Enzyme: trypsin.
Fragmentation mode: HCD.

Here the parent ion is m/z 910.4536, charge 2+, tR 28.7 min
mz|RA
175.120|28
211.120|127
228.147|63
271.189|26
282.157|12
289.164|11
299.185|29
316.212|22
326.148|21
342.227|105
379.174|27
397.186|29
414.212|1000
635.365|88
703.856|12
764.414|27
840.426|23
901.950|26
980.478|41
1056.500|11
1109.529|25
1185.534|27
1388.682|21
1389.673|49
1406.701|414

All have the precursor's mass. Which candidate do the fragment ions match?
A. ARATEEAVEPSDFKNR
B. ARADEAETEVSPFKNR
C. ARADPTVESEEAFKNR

Option C.

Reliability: almost certain
Identified fragments: 175.120 is y1 +R; 289.164 is y2 +N; 635.365 is y5 +AFK; 764.414 is y6 +E; 980.478 is y8 +SE; 1109.529 is y9 +E; 1406.701 is y12 +PTV; 703.856 is y12(2+); 228.147 is b2 +AR; 299.185 is b3 +A; 414.212 is b4 +D; 840.426 is b8; 1056.500 is b10 +SE; 1388.682 is y12-18; 1389.673 is y12-17; 211.120 is b2-17; 282.157 is b3-17; 397.186 is b4-17; 271.189 is a3; 901.950 is parent-17(2+)